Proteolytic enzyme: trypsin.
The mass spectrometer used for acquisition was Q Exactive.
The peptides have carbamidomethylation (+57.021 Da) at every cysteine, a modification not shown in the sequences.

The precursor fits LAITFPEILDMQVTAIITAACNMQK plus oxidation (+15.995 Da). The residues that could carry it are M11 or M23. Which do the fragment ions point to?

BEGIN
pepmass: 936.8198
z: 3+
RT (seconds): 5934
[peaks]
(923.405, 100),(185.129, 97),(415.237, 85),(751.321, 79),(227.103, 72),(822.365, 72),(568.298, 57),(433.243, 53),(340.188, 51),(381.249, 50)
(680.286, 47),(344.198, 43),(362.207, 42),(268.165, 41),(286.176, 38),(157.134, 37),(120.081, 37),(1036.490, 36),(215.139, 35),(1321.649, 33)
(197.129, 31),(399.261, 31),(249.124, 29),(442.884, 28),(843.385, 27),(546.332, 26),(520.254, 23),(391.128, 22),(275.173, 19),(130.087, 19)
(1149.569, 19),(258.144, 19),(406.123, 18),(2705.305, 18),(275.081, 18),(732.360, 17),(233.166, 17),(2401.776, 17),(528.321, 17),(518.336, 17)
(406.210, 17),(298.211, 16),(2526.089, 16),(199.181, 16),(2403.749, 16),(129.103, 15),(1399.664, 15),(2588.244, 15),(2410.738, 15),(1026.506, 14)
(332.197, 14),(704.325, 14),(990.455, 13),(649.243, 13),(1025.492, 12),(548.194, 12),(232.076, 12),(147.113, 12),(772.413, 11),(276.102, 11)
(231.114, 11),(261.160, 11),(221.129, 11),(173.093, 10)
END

The site that agrees with y6 at 751.321, y7 at 822.365 and y8 at 923.405 is M11 and not M23. The modified residue is M11: LAITFPEILDM(+15.99)QVTAIITAACNMQK.

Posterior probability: 99%
Explained peaks:
923.405  y8
185.129  b2
751.321  y6
227.103  int(PE)
822.365  y7
568.298  int(PEILD)
433.243  int(AITF)
340.188  int(PEI)
381.249  b4-18
680.286  y5
344.198  int(ITF-18)
362.207  int(ITF)
268.165  int(AIT-18)
286.176  int(AIT)
157.134  a2
120.081  imm. F
1036.490  y9
215.139  int(IT)
1321.649  y12
197.129  int(IT-18)
399.261  b4
249.124  int(TF)
546.332  b5
520.254  y4
391.128  int(DM(+15.99)Q)
275.173  y2
130.087  y1-17
1149.569  y10
258.144  y2-17
406.123  int(CNM)
275.081  int(CN)
528.321  b5-18
518.336  a5
406.210  y3
298.211  b3
129.103  y1-18
232.076  int(AC)
147.113  y1
772.413  b7
276.102  int(M(+15.99)Q)
231.114  int(TF-18)
221.129  int(TF-28)
173.093  int(TA)